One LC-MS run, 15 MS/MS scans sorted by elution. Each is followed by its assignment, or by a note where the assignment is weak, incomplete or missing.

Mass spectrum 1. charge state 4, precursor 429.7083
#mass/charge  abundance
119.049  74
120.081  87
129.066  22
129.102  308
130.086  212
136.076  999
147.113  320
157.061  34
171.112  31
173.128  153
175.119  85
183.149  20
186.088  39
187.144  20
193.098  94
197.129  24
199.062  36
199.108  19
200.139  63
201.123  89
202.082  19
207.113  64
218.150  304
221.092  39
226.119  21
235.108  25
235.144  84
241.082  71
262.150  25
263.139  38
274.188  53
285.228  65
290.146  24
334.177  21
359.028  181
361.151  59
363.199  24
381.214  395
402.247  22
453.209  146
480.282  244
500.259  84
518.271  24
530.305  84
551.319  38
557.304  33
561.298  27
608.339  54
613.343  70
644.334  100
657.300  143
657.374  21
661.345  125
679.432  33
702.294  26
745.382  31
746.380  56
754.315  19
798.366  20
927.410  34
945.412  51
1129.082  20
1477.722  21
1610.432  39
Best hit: DKKEEEEGYGAVYAK, confident
Precursor error: -0.5 ppm
Taxon: Schistosoma mansoni
Residues whose order the peaks leave open: D1-G8
Assigned peaks:
int. GA 129.07
y1-18 129.10
y1-17 130.09
Y immonium 136.08
y1 147.11
int. AV 171.11
int. GY-28 193.10
y2-18 200.14
y2-17 201.12
int. YA-28 207.11
y2 218.15
int. GY 221.09
b2-18 226.12
int. YA 235.11
int. VY-28 235.14
int. VY 263.14
int. AVY 334.18
y3 381.21
y4 480.28
y5 551.32
y6 608.34
b8-18 927.41
b8 945.41

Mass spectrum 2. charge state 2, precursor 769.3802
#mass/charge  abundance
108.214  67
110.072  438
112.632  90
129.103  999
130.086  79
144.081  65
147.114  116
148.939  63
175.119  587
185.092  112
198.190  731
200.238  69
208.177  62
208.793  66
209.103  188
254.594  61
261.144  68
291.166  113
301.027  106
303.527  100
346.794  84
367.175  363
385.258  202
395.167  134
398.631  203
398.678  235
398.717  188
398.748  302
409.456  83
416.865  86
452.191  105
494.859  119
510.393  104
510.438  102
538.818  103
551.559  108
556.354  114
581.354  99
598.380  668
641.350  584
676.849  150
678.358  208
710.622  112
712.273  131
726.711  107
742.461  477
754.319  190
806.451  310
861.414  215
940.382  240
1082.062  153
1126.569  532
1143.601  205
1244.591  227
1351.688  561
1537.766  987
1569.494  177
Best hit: ADAHGMEIDGRPIR, confident
Precursor error: -0.6 ppm
Residues whose order the peaks leave open: A1-D2, A3-H4, M6-E7, I8-D9, G10-R11, P12-I13
Assigned peaks:
H immonium 110.07
y1 175.12
a4 367.18
y3 385.26
b4 395.17
b5 452.19
y5-17 581.35
y5 598.38
b7 712.27
b9 940.38
y10-17 1126.57
y10 1143.60
y12 1351.69
precursor 1537.77

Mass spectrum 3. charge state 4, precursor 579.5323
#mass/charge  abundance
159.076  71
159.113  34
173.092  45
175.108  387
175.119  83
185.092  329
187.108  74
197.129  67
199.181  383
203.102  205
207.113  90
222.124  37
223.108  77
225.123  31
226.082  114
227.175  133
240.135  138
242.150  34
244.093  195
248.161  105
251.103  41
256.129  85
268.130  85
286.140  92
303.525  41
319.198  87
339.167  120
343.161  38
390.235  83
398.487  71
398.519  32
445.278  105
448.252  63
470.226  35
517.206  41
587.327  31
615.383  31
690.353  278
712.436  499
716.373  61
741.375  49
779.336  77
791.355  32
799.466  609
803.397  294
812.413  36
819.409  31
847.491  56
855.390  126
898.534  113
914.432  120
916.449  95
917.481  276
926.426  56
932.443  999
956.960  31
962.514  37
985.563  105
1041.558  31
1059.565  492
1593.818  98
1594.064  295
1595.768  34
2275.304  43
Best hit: TTTTTAYSYEHPDKESLAATK, fairly confident
Precursor error: +1.6 ppm
Taxon: Schistosoma mansoni
Residues whose order the peaks leave open: T3-H11, K14-L17, T20-K21
Assigned peaks:
a2 175.11
b2-18 185.09
y4-17^2 187.11
b2 203.10
y2 248.16
b3-18 286.14
y3 319.20
y4 390.24
int. PDKE 470.23
int. SYEH 517.21
y8 847.49
y9 962.51
y10-18 1041.56
y10 1059.57

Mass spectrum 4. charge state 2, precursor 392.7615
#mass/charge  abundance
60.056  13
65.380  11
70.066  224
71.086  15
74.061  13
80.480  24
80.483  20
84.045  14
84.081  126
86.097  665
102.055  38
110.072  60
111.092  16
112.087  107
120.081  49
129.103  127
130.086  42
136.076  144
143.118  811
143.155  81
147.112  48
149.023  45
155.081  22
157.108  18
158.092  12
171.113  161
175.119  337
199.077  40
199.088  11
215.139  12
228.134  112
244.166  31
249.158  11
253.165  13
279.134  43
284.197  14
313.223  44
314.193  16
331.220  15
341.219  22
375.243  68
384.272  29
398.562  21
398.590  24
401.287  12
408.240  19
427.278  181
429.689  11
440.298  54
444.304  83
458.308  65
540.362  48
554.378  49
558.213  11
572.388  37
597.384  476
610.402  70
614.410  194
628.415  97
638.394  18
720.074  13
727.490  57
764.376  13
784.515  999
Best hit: GLGILRR, confident
Precursor error: +0.7 ppm
Residues whose order the peaks leave open: none
Assigned peaks:
L/I immonium 86.10
R-17 immonium 112.09
a2 143.12
y1-18 157.11
y1-17 158.09
b2 171.11
y1 175.12
b3 228.13
int. LGI 284.20
a4 313.22
y2-17 314.19
y2 331.22
b4 341.22
y3-17 427.28
int. GILR 440.30
y3 444.30
y4-17 540.36
y5-17 597.38
b6 610.40
y5 614.41
y6 727.49
precursor 784.52

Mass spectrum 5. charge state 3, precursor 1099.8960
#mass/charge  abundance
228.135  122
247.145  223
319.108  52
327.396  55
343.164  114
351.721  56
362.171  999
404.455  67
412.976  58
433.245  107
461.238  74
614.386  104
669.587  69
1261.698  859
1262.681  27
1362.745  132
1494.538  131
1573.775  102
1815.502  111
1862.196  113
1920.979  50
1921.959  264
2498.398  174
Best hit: VFDVQTQSGTVTINSETQTPQEHRPVVATK, tentative
Assigned peaks:
int. VQ 228.14
b2 247.15
b3 362.17
a4 433.25
b4 461.24
y6 614.39
y11 1261.70
y12 1362.75
y17 1921.96

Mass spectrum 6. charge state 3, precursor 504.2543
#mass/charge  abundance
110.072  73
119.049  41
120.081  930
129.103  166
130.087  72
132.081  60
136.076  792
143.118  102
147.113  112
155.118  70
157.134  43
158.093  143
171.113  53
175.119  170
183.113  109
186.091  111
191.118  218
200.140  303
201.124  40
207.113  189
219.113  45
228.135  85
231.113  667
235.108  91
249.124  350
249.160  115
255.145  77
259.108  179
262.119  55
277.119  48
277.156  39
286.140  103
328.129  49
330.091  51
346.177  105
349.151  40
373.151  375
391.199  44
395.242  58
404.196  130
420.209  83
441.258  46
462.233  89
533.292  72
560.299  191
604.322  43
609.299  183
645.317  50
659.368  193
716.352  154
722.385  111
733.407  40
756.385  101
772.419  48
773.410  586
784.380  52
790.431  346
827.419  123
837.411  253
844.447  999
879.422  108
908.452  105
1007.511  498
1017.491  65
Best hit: EFNLYANVRPC(cam)K, confident
Precursor error: +0.8 ppm
Taxon: Schistosoma mansoni
Residues whose order the peaks leave open: E1-F2, N3-L4, P10-C11
Assigned peaks:
F immonium 120.08
y1-18 129.10
y1-17 130.09
Y immonium 136.08
y1 147.11
int. NL-28 200.14
int. YA-28 207.11
int. NL 228.14
int. YA 235.11
a2 249.12
int. LY-28 249.16
b2-18 259.11
int. FN 262.12
b2 277.12
int. LY 277.16
int. YAN 349.15
b3-18 373.15
int. NLY 391.20
y3 404.20
int. ANVR 441.26
int. NLYA 462.23
y4 560.30
y5 659.37
y6-17 756.39
y6 773.41
y7-17 827.42
y7 844.45
y8 1007.51

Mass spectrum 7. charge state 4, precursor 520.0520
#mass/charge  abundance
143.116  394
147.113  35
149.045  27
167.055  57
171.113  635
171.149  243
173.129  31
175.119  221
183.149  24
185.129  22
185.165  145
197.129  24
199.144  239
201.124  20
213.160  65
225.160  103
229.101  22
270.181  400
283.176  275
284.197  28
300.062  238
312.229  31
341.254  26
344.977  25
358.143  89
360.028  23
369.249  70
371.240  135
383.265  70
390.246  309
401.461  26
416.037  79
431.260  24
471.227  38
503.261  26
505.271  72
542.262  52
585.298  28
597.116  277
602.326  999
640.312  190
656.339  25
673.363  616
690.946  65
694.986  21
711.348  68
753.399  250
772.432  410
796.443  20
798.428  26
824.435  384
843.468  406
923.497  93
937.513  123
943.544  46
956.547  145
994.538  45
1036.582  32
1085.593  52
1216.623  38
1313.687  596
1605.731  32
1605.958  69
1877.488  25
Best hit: VAVVLPGKPMEIAVAPDSKR, confident
Precursor error: +1.1 ppm
Residues whose order the peaks leave open: V1-A2, P6-K8, P9-M10, S18-K19
Assigned peaks:
a2 143.12
b2 171.11
int. VV-28 171.15
y1 175.12
int. IA 185.13
int. VL-28 185.17
int. VV 199.14
int. VL 213.16
int. PM 229.10
b3 270.18
int. PGK 283.18
int. IAV 284.20
int. VVL 312.23
a4 341.25
int. PME 358.14
b4 369.25
int. AVVL 383.27
y3 390.25
int. PMEI 471.23
y4 505.27
int. PMEIA 542.26
y5-17 585.30
y5 602.33
int. PGKPME 640.31
y6-17 656.34
y6 673.36
y7 772.43
y15^2 798.43
y8 843.47
y9 956.55
y10 1085.59
y12 1313.69

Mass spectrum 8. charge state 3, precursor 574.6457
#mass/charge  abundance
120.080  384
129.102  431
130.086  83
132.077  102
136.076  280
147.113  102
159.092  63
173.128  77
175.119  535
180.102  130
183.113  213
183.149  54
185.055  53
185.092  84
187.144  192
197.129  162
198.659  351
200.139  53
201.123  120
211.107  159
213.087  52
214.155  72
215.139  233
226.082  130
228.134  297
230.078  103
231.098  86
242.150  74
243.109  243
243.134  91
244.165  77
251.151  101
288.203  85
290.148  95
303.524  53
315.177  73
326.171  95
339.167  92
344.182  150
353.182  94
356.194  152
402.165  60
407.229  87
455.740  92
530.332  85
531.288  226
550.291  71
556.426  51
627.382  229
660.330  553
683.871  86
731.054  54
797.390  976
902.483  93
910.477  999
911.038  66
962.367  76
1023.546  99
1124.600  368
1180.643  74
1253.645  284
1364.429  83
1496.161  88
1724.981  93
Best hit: INQLETILHEQIDR, confident
Precursor error: +2.6 ppm
Taxon: Schistosoma mansoni
Residues whose order the peaks leave open: I1-N2, Q11-I12
Assigned peaks:
y1 175.12
int. TI-28 187.14
int. TI-18 197.13
a2 200.14
b2-17 211.11
int. ET-18 213.09
int. QL-28 214.16
int. TI 215.14
b2 228.13
int. ET 231.10
int. QL 242.15
int. NQ 243.11
int. LE 243.13
int. LH 251.15
y2 290.15
int. LET-18 326.17
b3-17 339.17
int. LET 344.18
b3 356.19
y7^2 455.74
y4 531.29
y5 660.33
y11^2 683.87
y6 797.39
y7 910.48
y8 1023.55
y9 1124.60
y10 1253.65

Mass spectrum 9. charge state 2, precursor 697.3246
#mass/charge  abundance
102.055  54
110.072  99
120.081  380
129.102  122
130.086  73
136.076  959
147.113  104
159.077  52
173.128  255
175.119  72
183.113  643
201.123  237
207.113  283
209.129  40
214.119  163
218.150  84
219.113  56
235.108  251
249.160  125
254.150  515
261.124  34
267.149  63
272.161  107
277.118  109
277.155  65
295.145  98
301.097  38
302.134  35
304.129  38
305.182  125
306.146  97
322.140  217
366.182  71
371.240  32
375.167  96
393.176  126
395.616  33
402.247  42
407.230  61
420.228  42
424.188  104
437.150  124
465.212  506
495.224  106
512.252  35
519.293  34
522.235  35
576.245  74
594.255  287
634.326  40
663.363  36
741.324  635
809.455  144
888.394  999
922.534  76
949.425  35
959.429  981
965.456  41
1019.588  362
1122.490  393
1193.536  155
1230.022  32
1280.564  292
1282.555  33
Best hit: ISAYAFFEC(cam)SAK, confident
Precursor error: -2.7 ppm
Taxon: Schistosoma mansoni
Residues whose order the peaks leave open: none
Assigned peaks:
E immonium 102.06
F immonium 120.08
y1-18 129.10
y1-17 130.09
Y immonium 136.08
y1 147.11
int. SA 159.08
a2 173.13
b2-18 183.11
b2 201.12
int. AY-28 207.11
y2 218.15
int. AF 219.11
int. AY 235.11
b3-18 254.15
int. FF-28 267.15
b3 272.16
int. FE 277.12
int. FF 295.15
int. SAY-18 304.13
y3 305.18
int. AYA 306.15
int. SAY 322.14
int. AFF 366.18
int. SAYA 393.18
int. FFE 424.19
int. FEC(cam) 437.15
y4 465.21
int. AFFE 495.22
y5-18 576.25
y5 594.26
y6 741.32
y7 888.39
y8 959.43
y9 1122.49
y10 1193.54
y11 1280.56

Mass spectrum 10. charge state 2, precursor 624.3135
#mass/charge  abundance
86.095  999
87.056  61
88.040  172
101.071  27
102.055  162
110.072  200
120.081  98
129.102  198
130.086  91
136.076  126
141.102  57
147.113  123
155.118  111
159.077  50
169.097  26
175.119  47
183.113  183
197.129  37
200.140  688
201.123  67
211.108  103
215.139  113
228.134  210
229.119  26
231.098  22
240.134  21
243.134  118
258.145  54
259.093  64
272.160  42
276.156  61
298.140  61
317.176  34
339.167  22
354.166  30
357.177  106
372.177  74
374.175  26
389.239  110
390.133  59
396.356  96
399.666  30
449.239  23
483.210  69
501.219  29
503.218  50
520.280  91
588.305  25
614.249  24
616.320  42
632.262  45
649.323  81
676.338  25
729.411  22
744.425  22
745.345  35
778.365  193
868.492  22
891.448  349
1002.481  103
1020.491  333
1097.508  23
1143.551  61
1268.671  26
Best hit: NLELEEMLEK, confident
Precursor error: +0.8 ppm
Taxon: Schistosoma mansoni
Residues whose order the peaks leave open: N1-L2
Assigned peaks:
L/I immonium 86.10
a1 87.06
E immonium 102.06
y1-18 129.10
y1-17 130.09
y1 147.11
a2 200.14
b2-17 211.11
int. LE-28 215.14
b2 228.13
int. EE-28 231.10
int. LE 243.13
y2-18 258.15
int. EE 259.09
y2 276.16
b3-18 339.17
int. ELE-18 354.17
b3 357.18
int. ELE 372.18
int. EML 374.18
y3 389.24
int. EEM 390.13
int. ELEE 501.22
int. LEEM 503.22
y4 520.28
y5 649.32
y6 778.37
y7 891.45
y8-18 1002.48
y8 1020.49

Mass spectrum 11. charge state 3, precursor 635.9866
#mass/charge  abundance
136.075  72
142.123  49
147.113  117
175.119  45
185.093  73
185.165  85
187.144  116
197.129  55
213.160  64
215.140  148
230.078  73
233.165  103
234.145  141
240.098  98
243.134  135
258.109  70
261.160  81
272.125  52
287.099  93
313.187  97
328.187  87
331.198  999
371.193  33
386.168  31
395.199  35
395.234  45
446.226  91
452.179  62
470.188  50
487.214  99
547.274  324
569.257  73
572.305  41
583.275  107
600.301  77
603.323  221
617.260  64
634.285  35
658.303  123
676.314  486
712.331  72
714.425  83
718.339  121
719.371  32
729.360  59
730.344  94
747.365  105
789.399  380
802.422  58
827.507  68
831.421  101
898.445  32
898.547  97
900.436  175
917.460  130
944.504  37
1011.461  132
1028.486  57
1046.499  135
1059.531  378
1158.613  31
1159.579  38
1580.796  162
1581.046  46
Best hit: ITNDGVFLEQLETDPSK, confident
Precursor error: +0.6 ppm
Residues whose order the peaks leave open: I1-T2, N3-V6
Assigned peaks:
y1 147.11
int. PS 185.09
a2 187.14
b2-18 197.13
b2 215.14
int. ND 230.08
int. FL-28 233.17
y2 234.15
int. EQ-18 240.10
int. LE 243.13
int. EQ 258.11
int. FL 261.16
int. DGV 272.13
int. NDG 287.10
y3-18 313.19
y3 331.20
int. LEQ 371.19
int. NDGV 386.17
y7^2 395.20
y4 446.23
y5 547.27
a6 572.31
b6-17 583.28
b6 600.30
y6-18 658.30
y6 676.31
a7 719.37
b7-18 729.36
b7-17 730.34
b7 747.37
y7 789.40
y8-17 900.44
y8 917.46
y9-18 1028.49
y9 1046.50
y10 1159.58
Probably mixed in: LVDLLDEGLER (2+, m/z 636.35): y1 175.12, b2 213.16, b3 328.19, y6 718.34, y7 831.42, y8 944.50, y9 1059.53

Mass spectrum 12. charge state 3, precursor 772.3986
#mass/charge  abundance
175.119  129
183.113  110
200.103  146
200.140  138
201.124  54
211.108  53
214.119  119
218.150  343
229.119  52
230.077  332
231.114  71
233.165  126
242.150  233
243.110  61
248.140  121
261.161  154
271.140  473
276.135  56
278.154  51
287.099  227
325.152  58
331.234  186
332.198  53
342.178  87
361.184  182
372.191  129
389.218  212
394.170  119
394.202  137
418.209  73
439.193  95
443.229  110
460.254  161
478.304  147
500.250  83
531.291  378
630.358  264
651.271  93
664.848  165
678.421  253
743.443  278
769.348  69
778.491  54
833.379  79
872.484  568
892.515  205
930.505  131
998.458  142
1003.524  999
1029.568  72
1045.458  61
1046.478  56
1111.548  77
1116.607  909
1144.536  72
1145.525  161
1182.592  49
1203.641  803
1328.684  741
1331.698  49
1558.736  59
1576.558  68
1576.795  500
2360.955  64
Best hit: AAQFLQVNDPDSHDVSIFLAK, fairly confident
Precursor error: +6.3 ppm
Taxon: Schistosoma mansoni
Residues whose order the peaks leave open: A1-Q3, Q6-D9, P10-D11, D14-V15, S16-I17, A20-K21
Assigned peaks:
y2-18 200.14
y2-17 201.12
y2 218.15
b3 271.14
y3 331.23
int. FLA 332.20
int. QVN 342.18
int. QFL 389.22
b4 418.21
int. SHDV 439.19
int. AQFL 460.25
y4 478.30
b5 531.29
int. PDSHDV 651.27
y12^2 664.85
y6 678.42
y8 892.52
y9 1029.57
y10 1116.61
y12 1328.68

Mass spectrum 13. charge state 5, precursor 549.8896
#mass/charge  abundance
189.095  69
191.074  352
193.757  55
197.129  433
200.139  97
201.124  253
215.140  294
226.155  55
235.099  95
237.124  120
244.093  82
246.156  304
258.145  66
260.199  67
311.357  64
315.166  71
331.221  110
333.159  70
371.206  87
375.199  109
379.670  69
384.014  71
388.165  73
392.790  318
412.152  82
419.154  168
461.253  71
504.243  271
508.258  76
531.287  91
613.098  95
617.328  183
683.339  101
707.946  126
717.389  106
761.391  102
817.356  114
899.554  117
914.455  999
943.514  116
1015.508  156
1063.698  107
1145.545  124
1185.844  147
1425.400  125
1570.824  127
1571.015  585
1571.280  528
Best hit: AKHFFITTNPLNAFKTPAELEEAR, fairly confident
Precursor error: -6.2 ppm
Taxon: Schistosoma mansoni
Residues whose order the peaks leave open: A1-K2, H3-K15, P17-E19, A23-R24
Assigned peaks:
b2 200.14
y2 246.16
int. NAF 333.16
y3 375.20
int. NAFK 461.25
y4 504.24
y9^2 508.26
y5 617.33
y8 914.46
y9 1015.51
y14-18 1570.82

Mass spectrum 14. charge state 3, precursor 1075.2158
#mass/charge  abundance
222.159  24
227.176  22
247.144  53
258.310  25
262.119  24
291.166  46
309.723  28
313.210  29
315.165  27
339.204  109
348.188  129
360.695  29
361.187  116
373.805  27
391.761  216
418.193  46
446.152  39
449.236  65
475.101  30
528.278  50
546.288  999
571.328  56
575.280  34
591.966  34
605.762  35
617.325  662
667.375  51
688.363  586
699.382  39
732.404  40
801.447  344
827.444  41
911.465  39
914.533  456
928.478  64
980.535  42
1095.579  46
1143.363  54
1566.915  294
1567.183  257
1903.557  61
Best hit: VFNPIQTQVFNSLYNSDENVLIAAPTGSGK, fairly confident
Precursor error: +1.8 ppm
Taxon: Schistosoma mansoni
Residues whose order the peaks leave open: V1-F2, P4-I5, T7-V20, S28-K30
Assigned peaks:
int. LI 227.18
b2 247.14
int. FN 262.12
y3 291.17
int. NSL 315.17
int. PIQ 339.20
y4 348.19
b3 361.19
int. NSDE 446.15
y5 449.24
y6-18 528.28
y6 546.29
b5 571.33
y7 617.33
int. PIQTQV 667.38
y8 688.36
b6 699.38
y9 801.45
b8-17 911.47
y10 914.53

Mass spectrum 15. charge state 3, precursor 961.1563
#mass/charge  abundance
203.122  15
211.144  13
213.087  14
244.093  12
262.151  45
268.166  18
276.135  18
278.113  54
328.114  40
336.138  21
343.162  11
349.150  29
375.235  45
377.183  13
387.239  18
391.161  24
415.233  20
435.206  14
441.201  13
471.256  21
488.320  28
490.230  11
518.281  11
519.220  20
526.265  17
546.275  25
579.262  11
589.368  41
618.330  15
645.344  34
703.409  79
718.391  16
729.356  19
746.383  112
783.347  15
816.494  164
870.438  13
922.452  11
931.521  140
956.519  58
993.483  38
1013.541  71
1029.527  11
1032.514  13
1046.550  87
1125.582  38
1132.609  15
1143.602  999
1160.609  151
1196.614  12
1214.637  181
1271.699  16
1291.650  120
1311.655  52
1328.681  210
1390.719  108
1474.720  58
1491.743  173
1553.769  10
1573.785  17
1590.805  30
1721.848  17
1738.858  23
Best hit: KVGADFQPIGFMVYNAPDDLNTLLSR, confident
Precursor error: -0.3 ppm
Residues whose order the peaks leave open: K1-D5, P8-I9, S25-R26
Assigned peaks:
b2-17 211.14
int. PD 213.09
int. GAD 244.09
y2 262.15
b3-17 268.17
int. FQ 276.14
int. YN 278.11
int. PDD 328.11
int. GFM 336.14
int. DLN 343.16
int. YNA 349.15
y3 375.24
int. VYN 377.18
int. DFQ 391.16
int. PIGF 415.23
int. GFMV 435.21
int. PDDL 441.20
b5 471.26
y4 488.32
int. PIGFM 546.28
y5 589.37
b6 618.33
int. PIGFMV 645.34
y6 703.41
a7 718.39
b7-17 729.36
b7 746.38
y7 816.49
y8 931.52
b9 956.52
b10 1013.54
y9-17 1029.53
y9 1046.55
y10-18 1125.58
a11 1132.61
y10 1143.60
b11 1160.61
y11 1214.64
b12 1291.65
y12-17 1311.66
y12 1328.68
b13 1390.72
y13-17 1474.72
y13 1491.74
b14 1553.77
y14-17 1573.79
y14 1590.81
y15 1721.85
b16 1738.86

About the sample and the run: Species sampled: Schistosoma mansoni. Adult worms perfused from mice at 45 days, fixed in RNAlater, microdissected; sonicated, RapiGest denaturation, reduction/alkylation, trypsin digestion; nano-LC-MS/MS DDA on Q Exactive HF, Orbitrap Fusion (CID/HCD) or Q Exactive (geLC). Conditions of this sample: material: esophageal fragment; time: adult, 45 days after mouse infection. Enzyme used for proteolysis: trypsin.